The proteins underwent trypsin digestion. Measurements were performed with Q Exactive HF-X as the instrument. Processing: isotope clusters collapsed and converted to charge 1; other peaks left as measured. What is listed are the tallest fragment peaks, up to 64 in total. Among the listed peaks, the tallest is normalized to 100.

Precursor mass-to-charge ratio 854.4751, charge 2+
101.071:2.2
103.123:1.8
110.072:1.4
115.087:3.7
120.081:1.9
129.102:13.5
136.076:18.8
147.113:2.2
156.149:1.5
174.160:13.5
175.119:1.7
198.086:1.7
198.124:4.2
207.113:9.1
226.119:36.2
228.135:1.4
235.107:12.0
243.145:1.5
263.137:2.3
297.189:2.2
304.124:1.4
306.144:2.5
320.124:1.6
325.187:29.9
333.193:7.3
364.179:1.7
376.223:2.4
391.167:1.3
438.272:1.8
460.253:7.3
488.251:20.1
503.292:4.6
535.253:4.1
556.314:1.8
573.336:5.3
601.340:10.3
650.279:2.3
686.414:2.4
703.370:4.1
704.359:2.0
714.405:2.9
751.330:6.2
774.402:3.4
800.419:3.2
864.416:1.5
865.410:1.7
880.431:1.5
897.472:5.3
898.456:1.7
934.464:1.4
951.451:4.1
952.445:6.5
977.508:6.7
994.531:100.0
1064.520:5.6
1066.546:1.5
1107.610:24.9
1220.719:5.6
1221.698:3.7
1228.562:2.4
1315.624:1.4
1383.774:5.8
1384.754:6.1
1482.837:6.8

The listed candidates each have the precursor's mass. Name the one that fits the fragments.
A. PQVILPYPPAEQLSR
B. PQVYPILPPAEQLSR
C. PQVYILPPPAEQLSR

C; PQVYILPPPAEQLSR. For the b and y ions, the match counts are 10 for A, 11 for B and 15 for C.

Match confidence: confident, 99%
Peaks accounted for:
- Imm-Q, 101.071
- Imm-Y, 136.076
- y1, 175.119
- a2, 198.124
- b2, 226.119
- internal-QV, 228.135
- internal-VY, 263.137
- a3, 297.189
- b3, 325.187
- internal-VYI, 376.223
- a4, 460.253
- b4, 488.251
- y4, 503.292
- a5, 573.336
- b5, 601.340
- y6, 703.370
- b6, 714.405
- y7, 800.419
- y8, 897.472
- y9-NH3, 977.508
- y9, 994.531
- y10, 1107.610
- y11, 1220.719
- y12, 1383.774
- y13, 1482.837